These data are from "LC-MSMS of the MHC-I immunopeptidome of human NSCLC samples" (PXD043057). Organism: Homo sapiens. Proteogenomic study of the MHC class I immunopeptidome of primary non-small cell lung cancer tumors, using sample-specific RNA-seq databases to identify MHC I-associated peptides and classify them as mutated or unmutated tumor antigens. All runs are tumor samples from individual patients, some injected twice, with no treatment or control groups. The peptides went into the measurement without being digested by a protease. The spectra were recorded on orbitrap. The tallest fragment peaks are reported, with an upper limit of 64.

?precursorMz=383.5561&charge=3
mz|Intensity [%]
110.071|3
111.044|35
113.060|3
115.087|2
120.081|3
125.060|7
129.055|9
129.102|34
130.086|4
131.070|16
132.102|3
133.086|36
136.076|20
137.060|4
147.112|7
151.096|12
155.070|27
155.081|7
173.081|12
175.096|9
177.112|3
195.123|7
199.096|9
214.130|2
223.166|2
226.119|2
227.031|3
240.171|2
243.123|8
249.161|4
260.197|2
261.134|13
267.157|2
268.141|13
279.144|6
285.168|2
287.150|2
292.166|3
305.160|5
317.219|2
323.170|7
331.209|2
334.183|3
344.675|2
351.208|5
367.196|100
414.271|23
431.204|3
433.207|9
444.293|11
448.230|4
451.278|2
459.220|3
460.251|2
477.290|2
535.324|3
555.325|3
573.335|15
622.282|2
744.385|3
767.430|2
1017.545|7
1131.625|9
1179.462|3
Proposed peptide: QRYKEGRVI
Confidence: very high
Modifications: none; Matched intensity: 14%; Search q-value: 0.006; Source protein: Protein yippee-like 5 (YPEL5, P62699); Position in protein: 92-100; Organism: Homo sapiens; Stretches of unproven order: Q1-R2, G6-V8
Peak labels:
132.102 → y1 +I
444.293 → y4 +GRV
573.335 → y5 +E
285.168 → b2 +QR
448.230 → b3 +Y
555.325 → y5-H2O
267.157 → b2-H2O
268.141 → b2-NH3
431.204 → b3-NH3
344.675 → b5-NH3++
744.385 → b6-H2O
136.076 → imm Y